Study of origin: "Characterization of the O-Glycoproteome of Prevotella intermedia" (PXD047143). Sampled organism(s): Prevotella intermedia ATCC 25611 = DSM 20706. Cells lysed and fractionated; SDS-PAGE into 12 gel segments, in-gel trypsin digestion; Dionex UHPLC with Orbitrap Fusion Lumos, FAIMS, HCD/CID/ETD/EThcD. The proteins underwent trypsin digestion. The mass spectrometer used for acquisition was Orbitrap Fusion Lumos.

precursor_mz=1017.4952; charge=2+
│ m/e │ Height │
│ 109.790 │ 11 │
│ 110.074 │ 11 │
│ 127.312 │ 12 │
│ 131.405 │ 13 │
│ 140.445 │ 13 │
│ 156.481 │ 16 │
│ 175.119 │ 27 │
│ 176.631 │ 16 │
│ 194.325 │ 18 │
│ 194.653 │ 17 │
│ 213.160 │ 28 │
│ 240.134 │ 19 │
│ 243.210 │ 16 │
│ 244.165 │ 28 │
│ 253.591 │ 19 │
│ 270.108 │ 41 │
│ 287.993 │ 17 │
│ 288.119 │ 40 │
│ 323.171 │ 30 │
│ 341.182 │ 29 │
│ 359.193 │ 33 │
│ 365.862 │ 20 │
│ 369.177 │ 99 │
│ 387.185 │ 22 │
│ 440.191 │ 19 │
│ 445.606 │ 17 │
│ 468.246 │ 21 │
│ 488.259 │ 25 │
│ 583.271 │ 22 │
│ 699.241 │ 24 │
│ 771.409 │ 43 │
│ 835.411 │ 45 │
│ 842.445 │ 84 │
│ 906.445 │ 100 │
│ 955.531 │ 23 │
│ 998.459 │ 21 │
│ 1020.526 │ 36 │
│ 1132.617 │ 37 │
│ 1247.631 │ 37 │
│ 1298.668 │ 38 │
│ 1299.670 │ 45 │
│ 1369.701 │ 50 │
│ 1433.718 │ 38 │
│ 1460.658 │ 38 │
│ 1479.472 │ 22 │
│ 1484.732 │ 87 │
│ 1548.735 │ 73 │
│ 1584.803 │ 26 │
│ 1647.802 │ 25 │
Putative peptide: EGTVVDADDLIASM[Oxidation]IQNAR
P(correct): 0.99
Next best: none
Calculated mass: 2032.9735 Da
Precursor mass error: +1.1 ppm
Backbone bonds with an ion: 10 of 18
Protein match: Arginine--tRNA ligase (argS, A0A2G8I9R8)
Organism: Prevotella intermedia
Measured neutral mass: 2032.976 Da
Stretches of unproven order: E1-T3, A7-D8, S13-I15, Q16-A18
Marked peaks: y1 (175.119) | y4 (488.259) | y7 (835.411) | y8 (906.445) | y10 (1132.617) | y11 (1247.631) | y13 (1433.718) | y14 (1548.735) | y15 (1647.802) | b3 (288.119) | b4 (387.185) | y7-CH4SO (771.409) | y8-CH4SO (842.445) | y9-CH4SO (955.531) | y12-CH4SO (1298.668) | y13-CH4SO (1369.701) | y14-CH4SO (1484.732) | b3-H2O (270.108) | b4-H2O (369.177) | b5-H2O (468.246) | b6-H2O (583.271) | a4 (359.193) | y12-CH4SO iso1 (1299.670)